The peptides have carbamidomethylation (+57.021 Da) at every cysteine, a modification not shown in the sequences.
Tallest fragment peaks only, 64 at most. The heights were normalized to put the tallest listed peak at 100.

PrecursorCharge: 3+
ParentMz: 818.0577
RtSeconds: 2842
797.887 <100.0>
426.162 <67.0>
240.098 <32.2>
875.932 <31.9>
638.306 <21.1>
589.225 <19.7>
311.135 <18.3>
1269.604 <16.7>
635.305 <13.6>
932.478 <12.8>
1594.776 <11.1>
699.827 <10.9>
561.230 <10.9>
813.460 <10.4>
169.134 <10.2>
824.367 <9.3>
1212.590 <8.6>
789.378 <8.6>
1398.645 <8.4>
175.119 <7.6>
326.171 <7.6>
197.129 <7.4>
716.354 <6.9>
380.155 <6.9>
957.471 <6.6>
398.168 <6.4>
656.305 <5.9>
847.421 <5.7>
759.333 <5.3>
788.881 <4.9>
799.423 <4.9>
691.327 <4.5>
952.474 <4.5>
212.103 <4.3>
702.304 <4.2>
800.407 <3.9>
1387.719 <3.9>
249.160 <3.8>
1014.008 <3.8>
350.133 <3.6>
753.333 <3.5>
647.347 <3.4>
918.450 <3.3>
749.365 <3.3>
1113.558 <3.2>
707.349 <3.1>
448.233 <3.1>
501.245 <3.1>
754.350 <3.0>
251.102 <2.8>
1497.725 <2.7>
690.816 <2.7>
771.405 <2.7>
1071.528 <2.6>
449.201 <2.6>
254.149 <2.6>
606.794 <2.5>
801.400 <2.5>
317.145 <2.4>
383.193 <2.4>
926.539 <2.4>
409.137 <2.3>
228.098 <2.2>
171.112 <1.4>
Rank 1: [-17.0265]-QQADYIGVPVEGPYKADHYRY [0.99]
Modifications: cyclisation to pyroglutamate on the N-terminus; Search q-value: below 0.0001; From protein: Adenosylhomocysteinase (ahcY, Q0RAY6); Position in protein: 447-467; Species: Frankia alni
Peaks accounted for: 797.887 y13(2+); 426.162 b4; 240.098 b2; 875.932 y15(2+); 638.306 y4; 589.225 b5; 311.135 b3; 1269.604 y10; 635.305 y10(2+); 932.478 y16(2+); 1594.776 y13; 699.827 y11(2+); 561.230 a5; 169.134 int VP-28; 824.367 y6; 1212.590 y9; 789.378 y13-17(2+); 1398.645 y11; 326.171 int PVE; 197.129 int VP; 398.168 a4; 847.421 y14(2+); 759.333 b7; 788.881 y13-18(2+); 952.474 y7; 212.103 a2; 702.304 b6; 1014.008 y17(2+); 350.133 int ADY; 753.333 y5; 749.365 y12(2+); 501.245 y3; 1497.725 y12; 690.816 y11-18(2+); 1071.528 y18(2+); 449.201 int DYIG; 254.149 int GVP; 606.794 y9(2+); 383.193 int PVEG; 409.137 b4-17; 171.112 int IG

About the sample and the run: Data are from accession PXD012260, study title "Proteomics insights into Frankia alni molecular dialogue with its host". The sample is from Frankia alni ACN14a. Experimental condition: strain: ACN14a. The digestion used trypsin. Acquisition instrument: Q Exactive.